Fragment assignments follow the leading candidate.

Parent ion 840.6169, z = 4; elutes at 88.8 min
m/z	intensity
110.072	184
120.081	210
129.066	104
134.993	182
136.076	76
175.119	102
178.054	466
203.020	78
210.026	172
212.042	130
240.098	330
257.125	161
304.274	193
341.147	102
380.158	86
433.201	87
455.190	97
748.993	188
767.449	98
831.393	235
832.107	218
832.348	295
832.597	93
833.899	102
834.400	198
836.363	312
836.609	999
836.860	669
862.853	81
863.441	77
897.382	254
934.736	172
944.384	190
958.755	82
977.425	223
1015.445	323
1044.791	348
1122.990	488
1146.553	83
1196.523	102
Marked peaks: y1+ +R at 175.119; y7++ at 433.201; y14++ at 862.853; y15++ +Y at 944.384; y18++ +PFL at 1122.990; y18+++ at 748.993; y19++ +F at 1196.523; y22+++ +LC[Carbamidomethyl]H at 934.736; y24+++ +GA at 977.425; y25+++ +N at 1015.445; b22+++ at 832.348; prec-NH3++++ at 836.363; Imm-H at 110.072; Imm-F at 120.081; Imm-Y at 136.076; prec-NH3++++ 13C at 836.609; prec-NH3++++ 13C2 at 836.860
Candidate peptides:
  GGNSNGALC[Carbamidomethyl]HFPFLYNN[Deamidated]HNYTDC[Carbamidomethyl]TSEGRR 30%
  GGNSNGALC[Carbamidomethyl]HFPFLYN[Deamidated]NHNYTDC[Carbamidomethyl]TSEGRR 30%
  GGNSNGALC[Carbamidomethyl]HFPFLYNNHN[Deamidated]YTDC[Carbamidomethyl]TSEGRR 25%
Protein's organism: Homo sapiens

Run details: This sample is of Homo sapiens origin. Conditions of this sample: strain: U2OS; material: cells; method: Q Exactive HF. The proteins were cleaved with trypsin. Spectra were acquired by HCD fragmentation.